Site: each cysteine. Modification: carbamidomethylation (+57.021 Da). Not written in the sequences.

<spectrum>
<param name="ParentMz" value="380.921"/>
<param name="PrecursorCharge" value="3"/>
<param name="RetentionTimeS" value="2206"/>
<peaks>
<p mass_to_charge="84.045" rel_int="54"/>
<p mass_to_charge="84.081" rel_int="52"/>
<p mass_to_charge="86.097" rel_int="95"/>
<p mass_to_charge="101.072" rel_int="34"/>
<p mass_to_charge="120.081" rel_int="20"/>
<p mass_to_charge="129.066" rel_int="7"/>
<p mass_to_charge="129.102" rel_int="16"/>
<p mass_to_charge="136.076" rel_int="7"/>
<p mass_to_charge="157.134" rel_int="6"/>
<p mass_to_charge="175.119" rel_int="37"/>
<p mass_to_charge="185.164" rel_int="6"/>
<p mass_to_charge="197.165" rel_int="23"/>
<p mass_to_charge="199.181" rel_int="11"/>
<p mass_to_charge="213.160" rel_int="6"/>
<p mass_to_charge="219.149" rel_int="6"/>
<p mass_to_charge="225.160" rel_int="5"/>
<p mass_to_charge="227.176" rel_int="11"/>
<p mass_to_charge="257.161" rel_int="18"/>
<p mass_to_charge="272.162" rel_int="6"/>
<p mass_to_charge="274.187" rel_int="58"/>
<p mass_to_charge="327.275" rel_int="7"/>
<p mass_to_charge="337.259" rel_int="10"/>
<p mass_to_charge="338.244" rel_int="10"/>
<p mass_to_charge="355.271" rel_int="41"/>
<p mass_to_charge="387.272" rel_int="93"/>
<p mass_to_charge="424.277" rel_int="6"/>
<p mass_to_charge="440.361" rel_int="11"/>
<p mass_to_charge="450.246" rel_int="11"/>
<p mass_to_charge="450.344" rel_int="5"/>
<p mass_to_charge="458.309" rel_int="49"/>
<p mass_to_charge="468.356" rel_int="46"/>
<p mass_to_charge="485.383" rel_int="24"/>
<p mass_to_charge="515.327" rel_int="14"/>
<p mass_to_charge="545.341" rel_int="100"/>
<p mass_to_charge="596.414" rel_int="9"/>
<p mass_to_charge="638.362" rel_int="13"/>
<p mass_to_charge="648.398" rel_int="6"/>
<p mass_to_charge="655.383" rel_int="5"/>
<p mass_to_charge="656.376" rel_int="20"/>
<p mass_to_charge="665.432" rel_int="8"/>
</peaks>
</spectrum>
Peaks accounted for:
  84.045 imm(Q-17)
  84.081 imm(K-17)
  86.097 imm(L/I)
  101.072 imm(Q)
  175.119 y1
  185.164 internal-IV-28
  199.181 internal-LL-28
  213.160 internal-IV
  225.160 b2-17
  227.176 internal-LL
  257.161 y2-17
  272.162 internal-SAI
  274.187 y2
  327.275 a3
  337.259 b3-18
  338.244 b3-17
  355.271 b3
  387.272 y3
  440.361 a4
  450.344 b4-18
  458.309 y4
  468.356 b4
  545.341 y5
  596.414 b5
  655.383 y6-18
  656.376 y6-17
  665.432 b6-18
Sequence: KLLLQSAIVR
Confidence in the match: 99%
Also possible: none in contention
Modifications: none
Matched intensity: 83%
Bonds covered: 7 of 9
Stretches of unproven order: K1-L3

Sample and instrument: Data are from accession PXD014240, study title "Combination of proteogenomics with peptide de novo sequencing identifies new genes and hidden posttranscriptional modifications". Derived from Sordaria macrospora. Conditions of this sample: strain: R19027 (wild type); genotype: wild type; genome: PRJNA391581; material: mycelium; time: 7 days; medium: BMM liquid medium; method: trypsin digestion, pH 8. enzyme=trypsin.